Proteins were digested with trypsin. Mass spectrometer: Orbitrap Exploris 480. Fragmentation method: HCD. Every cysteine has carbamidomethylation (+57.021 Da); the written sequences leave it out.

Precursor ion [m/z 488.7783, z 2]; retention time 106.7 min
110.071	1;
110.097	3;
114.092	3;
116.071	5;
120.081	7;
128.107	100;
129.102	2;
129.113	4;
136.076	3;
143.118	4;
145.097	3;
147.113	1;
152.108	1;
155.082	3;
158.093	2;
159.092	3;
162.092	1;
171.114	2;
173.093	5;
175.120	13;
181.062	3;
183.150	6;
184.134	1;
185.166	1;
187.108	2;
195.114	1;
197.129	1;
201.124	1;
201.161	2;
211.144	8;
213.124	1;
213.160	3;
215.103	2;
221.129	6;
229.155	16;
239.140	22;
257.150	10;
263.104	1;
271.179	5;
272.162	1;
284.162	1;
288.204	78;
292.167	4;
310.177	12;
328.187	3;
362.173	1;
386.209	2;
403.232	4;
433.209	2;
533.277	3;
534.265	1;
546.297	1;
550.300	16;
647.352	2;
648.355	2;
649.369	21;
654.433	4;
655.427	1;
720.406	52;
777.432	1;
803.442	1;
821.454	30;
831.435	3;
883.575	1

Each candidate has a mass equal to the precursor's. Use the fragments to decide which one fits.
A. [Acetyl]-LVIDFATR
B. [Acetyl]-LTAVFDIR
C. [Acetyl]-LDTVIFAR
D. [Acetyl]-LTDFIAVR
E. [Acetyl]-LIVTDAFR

The answer is [Acetyl]-LTAVFDIR, option B. Count the b and y ions that match: 2 for A, 9 for B, 2 for C, 4 for D and 2 for E.

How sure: 85%
Peaks accounted for:
  120.081 imm. F
  128.107 a1
  129.113 imm. R
  143.118 int(AV-CO)
  145.097 int(TA-CO)
  155.082 int(TA-H2O)
  158.093 y1-NH3
  171.114 int(AV)
  173.093 int(TA)
  175.120 y1
  229.155 a2
  239.140 b2-H2O
  257.150 b2
  263.104 int(FD)
  271.179 y2-NH3
  272.162 int(TAV)
  288.204 y2
  310.177 b3-H2O
  328.187 b3
  362.173 int(VFD)
  386.209 y3-NH3
  403.232 y3
  433.209 int(AVFD)
  533.277 y4-NH3
  550.300 y4
  649.369 y5
  720.406 y6
  803.442 y7-H2O
  821.454 y7